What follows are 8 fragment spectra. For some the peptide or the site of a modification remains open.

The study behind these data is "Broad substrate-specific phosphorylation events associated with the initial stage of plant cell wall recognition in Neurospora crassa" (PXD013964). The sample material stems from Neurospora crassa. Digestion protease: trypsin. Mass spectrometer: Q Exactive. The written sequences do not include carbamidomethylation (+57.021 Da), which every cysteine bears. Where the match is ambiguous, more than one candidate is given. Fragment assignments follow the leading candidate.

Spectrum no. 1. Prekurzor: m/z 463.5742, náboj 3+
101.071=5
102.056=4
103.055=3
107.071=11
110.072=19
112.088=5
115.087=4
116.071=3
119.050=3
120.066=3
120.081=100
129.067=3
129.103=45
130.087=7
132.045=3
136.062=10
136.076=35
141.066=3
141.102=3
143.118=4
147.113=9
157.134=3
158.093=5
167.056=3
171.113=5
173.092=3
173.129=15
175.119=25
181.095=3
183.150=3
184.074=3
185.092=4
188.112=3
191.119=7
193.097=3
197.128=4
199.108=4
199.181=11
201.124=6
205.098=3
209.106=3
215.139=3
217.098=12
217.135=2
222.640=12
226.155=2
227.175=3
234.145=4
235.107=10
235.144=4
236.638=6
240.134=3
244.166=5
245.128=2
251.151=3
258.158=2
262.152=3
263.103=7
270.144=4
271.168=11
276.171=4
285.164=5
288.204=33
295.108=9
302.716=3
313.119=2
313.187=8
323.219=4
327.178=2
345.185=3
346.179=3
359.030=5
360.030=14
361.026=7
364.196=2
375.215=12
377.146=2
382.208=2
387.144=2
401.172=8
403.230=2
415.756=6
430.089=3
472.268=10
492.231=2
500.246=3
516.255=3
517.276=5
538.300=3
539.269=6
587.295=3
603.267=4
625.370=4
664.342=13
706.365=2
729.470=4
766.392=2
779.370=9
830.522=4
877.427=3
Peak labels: y1 +K (147.113) | y2 +P (244.166) | b3 +AFR (375.215) | b3++ (188.112) | b4 +P (472.268) | b4++ (236.638) | b5++ +P (285.164) | y1-H2O (129.103) | y1-NH3 (130.087) | y2-H2O (226.155) | y3-H3PO4 (313.187) | y6-H3PO4 (625.370) | a2 (191.119) | imm R-NH3 (112.088) | imm F (120.081)
Possible sequences: {"AFRPPPPSKS[+79.9663]PK": "strong", "AFRPPPPS[+79.9663]KSPK": "very weak"}
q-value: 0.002
From protein: CUE domain-containing protein (NCU11427, A7UXH9)
Species: Neurospora crassa
Cleavage: one end was not made by the enzyme

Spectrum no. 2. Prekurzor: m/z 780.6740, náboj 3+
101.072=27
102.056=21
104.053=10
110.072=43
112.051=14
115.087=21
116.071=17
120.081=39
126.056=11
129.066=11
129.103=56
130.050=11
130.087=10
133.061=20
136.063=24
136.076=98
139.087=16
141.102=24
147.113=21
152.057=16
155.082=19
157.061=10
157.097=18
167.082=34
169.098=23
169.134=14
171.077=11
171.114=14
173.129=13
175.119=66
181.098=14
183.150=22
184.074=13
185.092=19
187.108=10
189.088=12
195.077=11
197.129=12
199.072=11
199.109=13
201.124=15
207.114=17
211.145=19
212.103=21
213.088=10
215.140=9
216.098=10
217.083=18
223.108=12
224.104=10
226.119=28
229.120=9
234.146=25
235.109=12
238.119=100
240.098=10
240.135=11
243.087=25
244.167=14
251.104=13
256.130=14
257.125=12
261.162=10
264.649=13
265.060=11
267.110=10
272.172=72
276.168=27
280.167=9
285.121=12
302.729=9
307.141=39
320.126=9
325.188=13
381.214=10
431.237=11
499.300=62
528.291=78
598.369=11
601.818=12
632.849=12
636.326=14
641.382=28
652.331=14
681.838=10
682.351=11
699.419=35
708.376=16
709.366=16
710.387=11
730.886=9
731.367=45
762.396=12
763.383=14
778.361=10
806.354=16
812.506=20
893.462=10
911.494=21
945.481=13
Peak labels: y1 +R (175.119) | y5 (499.300) | y6 +V (598.369) | y7 +T (699.419) | y8 +L (812.506) | y15++ (762.396) | b2 +S[+79.9663]P (265.060) | b2-H3PO4 (167.082) | b3-H3PO4 (238.119) | imm H (110.072)
Possible sequences: {"S[+79.9663]PAS[+79.9663]PTDASSNTNHLTVPIGGR via the M+1 peak": "very weak", "SPAS[+79.9663]PT[+79.9663]DASSNTNHLTVPIGGR via the M+1 peak": "very weak", "S[+79.9663]PASPT[+79.9663]DASSNTNHLTVPIGGR via the M+1 peak": "very weak"}

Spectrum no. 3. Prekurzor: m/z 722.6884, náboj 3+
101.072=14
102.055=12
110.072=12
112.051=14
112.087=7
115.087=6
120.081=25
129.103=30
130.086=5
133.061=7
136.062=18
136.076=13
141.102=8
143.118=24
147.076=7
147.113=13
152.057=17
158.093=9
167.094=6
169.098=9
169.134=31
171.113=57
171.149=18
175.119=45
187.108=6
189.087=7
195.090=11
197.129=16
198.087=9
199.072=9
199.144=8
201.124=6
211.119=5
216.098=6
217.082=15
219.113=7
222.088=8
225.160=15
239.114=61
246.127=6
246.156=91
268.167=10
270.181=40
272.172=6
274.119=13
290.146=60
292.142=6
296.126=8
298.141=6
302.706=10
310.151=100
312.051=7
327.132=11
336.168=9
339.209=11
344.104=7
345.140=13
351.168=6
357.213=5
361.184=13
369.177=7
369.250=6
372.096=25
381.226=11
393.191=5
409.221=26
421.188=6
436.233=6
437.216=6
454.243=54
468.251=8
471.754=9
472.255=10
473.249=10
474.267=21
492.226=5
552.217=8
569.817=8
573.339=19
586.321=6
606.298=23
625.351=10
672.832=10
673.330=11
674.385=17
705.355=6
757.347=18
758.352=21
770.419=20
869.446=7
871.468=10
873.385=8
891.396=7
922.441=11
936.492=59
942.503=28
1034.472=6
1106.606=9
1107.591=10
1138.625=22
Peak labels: y1 +R (175.119) | y2 +A (246.156) | y3 +D (361.184) | y4 +L (474.267) | y5 +V (573.339) | y6 +T (674.385) | b2 +VA (171.113) | b3 +V (270.181) | b4 +V (369.250) | y1-NH3 (158.093) | y8-H3PO4 (871.468) | y8-H3PO4++ (436.233) | y9-H3PO4 (942.503) | y9-H3PO4++ (471.754) | y11-H3PO4 (1138.625) | y11-H3PO4++ (569.817) | a2 (143.118) | internal PVA (268.167) | internal SEQ-H2O (327.132) | internal SEQ (345.140) | internal AVVS (357.213) | imm Q (101.072) | imm E (102.055) | imm R-NH3 (112.087) | y9-H3PO4++ isotope (472.255)
Possible sequences: {"VAVVSEQSEPVAS[+79.9663]QTVLDAR via the M+1 peak": "very strong"}
From protein: Sulfite reductase [NADPH] subunit beta (cys-4, Q7S8U6)
Species: Neurospora crassa

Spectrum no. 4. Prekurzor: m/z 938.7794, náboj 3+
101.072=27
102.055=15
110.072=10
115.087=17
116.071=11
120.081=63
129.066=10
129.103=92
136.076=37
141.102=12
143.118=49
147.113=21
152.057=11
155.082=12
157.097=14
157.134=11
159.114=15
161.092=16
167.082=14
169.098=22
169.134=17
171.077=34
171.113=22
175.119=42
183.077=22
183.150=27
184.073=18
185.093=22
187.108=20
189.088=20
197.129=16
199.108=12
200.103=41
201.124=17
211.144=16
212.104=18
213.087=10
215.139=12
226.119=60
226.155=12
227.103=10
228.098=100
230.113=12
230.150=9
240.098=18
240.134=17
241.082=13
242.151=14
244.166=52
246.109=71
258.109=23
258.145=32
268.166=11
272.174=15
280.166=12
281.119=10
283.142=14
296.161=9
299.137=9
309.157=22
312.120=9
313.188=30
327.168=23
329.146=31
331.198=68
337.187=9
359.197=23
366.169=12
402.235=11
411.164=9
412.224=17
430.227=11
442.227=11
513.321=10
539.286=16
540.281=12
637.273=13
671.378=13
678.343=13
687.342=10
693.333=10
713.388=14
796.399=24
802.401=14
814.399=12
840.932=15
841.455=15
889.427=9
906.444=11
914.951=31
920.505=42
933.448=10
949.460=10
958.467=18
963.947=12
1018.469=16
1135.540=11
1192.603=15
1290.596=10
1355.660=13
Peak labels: y1 +K (147.113) | y2 +P (244.166) | y3 +S[+79.9663] (411.164) | y8 (1018.469) | y11 +SNA (1290.596) | y16++ (963.947) | b2 +TS (189.088) | b3 +G (246.109) | b4 +I (359.197) | b5 +A (430.227) | b7 +QE (687.342) | y1-H2O (129.103) | y2-H2O (226.155) | y3-H3PO4 (313.188) | y3-H3PO4++ (157.097) | y4-H3PO4 (442.227) | y5-H3PO4 (539.286) | y8-H3PO4 (920.505) | y11-H3PO4 (1192.603) | y11-NH3++ (637.273) | y12-H3PO4 (1355.660) | y12-H3PO4++ (678.343) | y14-H3PO4++ (802.401) | y16-H3PO4++ (914.951) | y17-H3PO4++ (958.467) | b2-H2O (171.077) | b3-H2O (228.098) | b5-H2O (412.224) | b6-H2O (540.281) | a2 (161.092) | a4 (331.198) | a5 (402.235) | internal SGI-H2O (240.134) | internal GIA (242.151) | internal SGI (258.145) | internal NAP (283.142) | internal PQT-H2O (309.157) | internal PQT (327.168) | internal AQE (329.146) | imm Q (101.072) | imm E (102.055) | imm F (120.081) | imm Y (136.076)
Possible sequences: {"TSGIAQEISPQTFYSNAPQRPES[+79.9663]PK via the M+1 peak": "very strong"}
From protein: Ubiquitin-like protease family profile domain-containing protein (NCU01366, V5IP91)
Species: Neurospora crassa

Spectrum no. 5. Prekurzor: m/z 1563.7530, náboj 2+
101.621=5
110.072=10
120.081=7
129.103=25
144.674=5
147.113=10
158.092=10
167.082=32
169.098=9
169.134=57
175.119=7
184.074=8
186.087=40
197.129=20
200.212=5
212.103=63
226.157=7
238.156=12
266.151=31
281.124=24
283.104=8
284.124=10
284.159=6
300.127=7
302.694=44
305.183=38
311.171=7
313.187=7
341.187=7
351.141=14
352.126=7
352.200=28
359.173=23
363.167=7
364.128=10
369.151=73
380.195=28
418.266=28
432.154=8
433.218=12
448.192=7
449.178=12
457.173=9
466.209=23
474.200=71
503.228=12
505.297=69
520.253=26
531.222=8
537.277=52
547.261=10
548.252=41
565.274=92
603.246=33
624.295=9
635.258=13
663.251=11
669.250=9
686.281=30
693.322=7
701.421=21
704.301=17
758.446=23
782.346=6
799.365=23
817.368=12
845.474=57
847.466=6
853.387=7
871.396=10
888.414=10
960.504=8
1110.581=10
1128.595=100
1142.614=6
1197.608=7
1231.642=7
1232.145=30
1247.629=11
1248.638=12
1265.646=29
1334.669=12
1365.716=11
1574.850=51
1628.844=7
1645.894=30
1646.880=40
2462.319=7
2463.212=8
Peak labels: y1 +K (147.113) | y3 +GT (305.183) | y4 +I (418.266) | y5 +S (505.297) | y7 +PV (701.421) | y8 +G (758.446) | y9 +S (845.474) | y10 +D (960.504) | y12 +PA (1128.595) | y13 +H (1265.646) | y16 +PIV (1574.850) | y17 +A (1645.894) | y24++ (1231.642) | b2 +NA (186.087) | b3 +N (300.127) | b6 +S[+79.9663]PV (663.251) | y1-H2O (129.103) | y12-H2O (1110.581) | y13-H2O (1247.629) | y13-NH3 (1248.638) | y17-NH3 (1628.844) | b3-NH3 (283.104) | b4-H3PO4 (369.151) | b5-H3PO4 (466.209) | b6-H3PO4 (565.274) | a2 (158.092) | a6 (635.258) | internal AP (169.098) | internal PV-CO (169.134) | internal PV (197.129) | internal PN (212.103) | internal PVS-H2O (266.151) | internal PAD (284.124) | internal PVS (284.159) | internal VPN (311.171) | internal PNF (359.173) | internal S[+79.9663]PV (364.128) | internal PNFD (474.200) | internal PNFDE (603.246) | imm H (110.072) | imm F (120.081) | y24++ isotope (1232.145)
Possible sequences: {"NANS[+79.9663]PVPNFDETIAPIVHPADSGPVSIGTK via the M+2 peak": "strong", "NANS[+79.9663]PVPN[+0.9840]FDETIAPIVHPADSGPVSIGTK via the M+1 peak": "very weak"}
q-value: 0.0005
From protein: Double-strand-break repair protein rad21 (NCU03291, Q7SDW4)
Species: Neurospora crassa

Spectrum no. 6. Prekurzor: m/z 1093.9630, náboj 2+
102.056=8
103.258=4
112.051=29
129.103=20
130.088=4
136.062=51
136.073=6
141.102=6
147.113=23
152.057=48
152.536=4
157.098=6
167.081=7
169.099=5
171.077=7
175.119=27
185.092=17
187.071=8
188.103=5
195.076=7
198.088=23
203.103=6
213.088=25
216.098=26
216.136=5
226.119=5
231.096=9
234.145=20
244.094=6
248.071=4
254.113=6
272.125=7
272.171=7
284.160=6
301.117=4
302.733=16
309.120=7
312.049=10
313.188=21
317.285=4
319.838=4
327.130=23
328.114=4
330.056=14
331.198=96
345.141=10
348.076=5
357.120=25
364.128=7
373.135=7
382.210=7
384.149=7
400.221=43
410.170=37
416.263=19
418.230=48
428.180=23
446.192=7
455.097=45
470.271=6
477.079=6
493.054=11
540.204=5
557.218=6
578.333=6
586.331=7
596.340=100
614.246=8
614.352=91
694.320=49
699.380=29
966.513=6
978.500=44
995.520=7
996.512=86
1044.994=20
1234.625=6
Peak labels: y1 +K (147.113) | y2 +S (234.145) | y3 +P (331.198) | y6 +PVS[+79.9663] (694.320) | b2 +ET (231.096) | b3 +N (345.141) | b4 +T (446.192) | y1-H2O (129.103) | y1-NH3 (130.088) | y2-H2O (216.136) | y3-H2O (313.188) | y4-H3PO4 (400.221) | y6-H3PO4 (596.340) | b2-H2O (213.088) | b3-H2O (327.130) | b3-NH3 (328.114) | b4-H2O (428.180) | b5-H2O (557.218) | b6-H2O (614.246) | a1 (102.056) | a2 (203.103) | internal EGG (244.094) | internal PVS[+79.9663] (364.128) | internal EEN (373.135)
Possible sequences: {"ETNTEGGEEENTSIPVS[+79.9663]PSK via the M+2 peak": "weak", "ETNTEGGEEENTS[+79.9663]IPVSPSK via the M+2 peak": "very weak", "ETNTEGGEEENT[+79.9663]SIPVSPSK via the M+2 peak": "very weak"}
From protein: DUF4045 domain-containing protein (NCU00219, Q7RXK8)
Species: Neurospora crassa

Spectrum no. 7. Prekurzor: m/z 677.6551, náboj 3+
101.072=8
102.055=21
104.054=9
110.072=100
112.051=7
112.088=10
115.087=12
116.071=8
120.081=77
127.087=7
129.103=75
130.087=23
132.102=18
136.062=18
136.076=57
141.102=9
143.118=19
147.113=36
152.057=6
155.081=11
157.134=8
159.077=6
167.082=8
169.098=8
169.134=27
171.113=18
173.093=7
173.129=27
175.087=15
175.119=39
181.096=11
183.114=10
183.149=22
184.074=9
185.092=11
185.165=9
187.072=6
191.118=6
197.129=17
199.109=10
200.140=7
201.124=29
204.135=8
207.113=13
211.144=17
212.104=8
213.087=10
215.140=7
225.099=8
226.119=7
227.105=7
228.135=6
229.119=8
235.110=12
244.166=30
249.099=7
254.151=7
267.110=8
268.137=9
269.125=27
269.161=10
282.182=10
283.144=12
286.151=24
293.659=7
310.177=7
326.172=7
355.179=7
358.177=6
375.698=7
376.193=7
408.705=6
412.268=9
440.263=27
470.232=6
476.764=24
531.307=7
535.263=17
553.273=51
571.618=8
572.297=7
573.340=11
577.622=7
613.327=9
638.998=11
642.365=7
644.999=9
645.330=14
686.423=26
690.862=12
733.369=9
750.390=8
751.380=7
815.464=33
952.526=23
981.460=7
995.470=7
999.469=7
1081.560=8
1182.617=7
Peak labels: y1 +L (132.102) | y5 (573.340) | y6 +L (686.423) | y7 +E (815.464) | y8 +H (952.526) | y8++ (476.764) | y9 +E (1081.560) | y10 +T (1182.617) | y12++ +PT (690.862) | b2 +ER (286.151) | b4 +PS (470.232) | b2-H2O (268.137) | b2-NH3 (269.125) | b4-NH3++ (227.105) | b5-H3PO4 (553.273) | b7-H3PO4 (751.380) | b7-H3PO4++ (376.193) | b9-H3PO4 (981.460) | a1 (102.055) | prec-H3PO4+++ (644.999) | imm H (110.072) | imm R-NH3 (112.088) | prec-H3PO4+++ isotope (645.330)
Possible sequences: {"ERPST[+79.9663]PTTEHELRVDAL": "strong", "ERPS[+79.9663]TPTTEHELRVDAL": "very weak"}
From protein: Chitin synthase regulator 3 (NCU02351, V5IML5)
Species: Neurospora crassa
Cleavage: one end was not made by the enzyme

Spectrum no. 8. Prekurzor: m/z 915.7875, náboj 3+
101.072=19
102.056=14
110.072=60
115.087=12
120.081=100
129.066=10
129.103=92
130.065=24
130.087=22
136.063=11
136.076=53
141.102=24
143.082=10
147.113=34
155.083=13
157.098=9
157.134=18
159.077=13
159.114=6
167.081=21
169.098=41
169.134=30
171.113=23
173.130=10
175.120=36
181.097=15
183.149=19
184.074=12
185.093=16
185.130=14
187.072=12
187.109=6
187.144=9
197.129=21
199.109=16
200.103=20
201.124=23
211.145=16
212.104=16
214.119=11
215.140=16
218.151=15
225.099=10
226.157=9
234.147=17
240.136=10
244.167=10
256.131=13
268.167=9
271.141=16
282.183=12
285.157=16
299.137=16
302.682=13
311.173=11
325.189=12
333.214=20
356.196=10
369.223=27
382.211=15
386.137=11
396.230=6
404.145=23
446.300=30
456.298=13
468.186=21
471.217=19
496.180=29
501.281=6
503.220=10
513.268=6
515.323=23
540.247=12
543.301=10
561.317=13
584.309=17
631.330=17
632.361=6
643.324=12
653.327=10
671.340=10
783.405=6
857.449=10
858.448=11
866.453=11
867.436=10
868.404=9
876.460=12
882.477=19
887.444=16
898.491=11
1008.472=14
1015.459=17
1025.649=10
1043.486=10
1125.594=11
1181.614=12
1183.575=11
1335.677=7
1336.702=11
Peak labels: y1 +R (175.120) | b2 +TI (215.140) | b2-H2O (197.129) | a2 (187.144) | imm E (102.056) | imm H (110.072)
Possible sequences: {"TIT[+79.9663]PENGPPRPSHSHSRLTPRGNR via the M+1 peak": "very weak", "SVHDRDSAFPALPTPTTASVAS[+79.9663]PLAR via the M+1 peak": "very weak", "SVHDRDSAFPALPTPTTAS[+79.9663]VASPLAR via the M+1 peak": "very weak", "SVHDRDSAFPALPT[+79.9663]PTTASVASPLAR via the M+1 peak": "very weak"}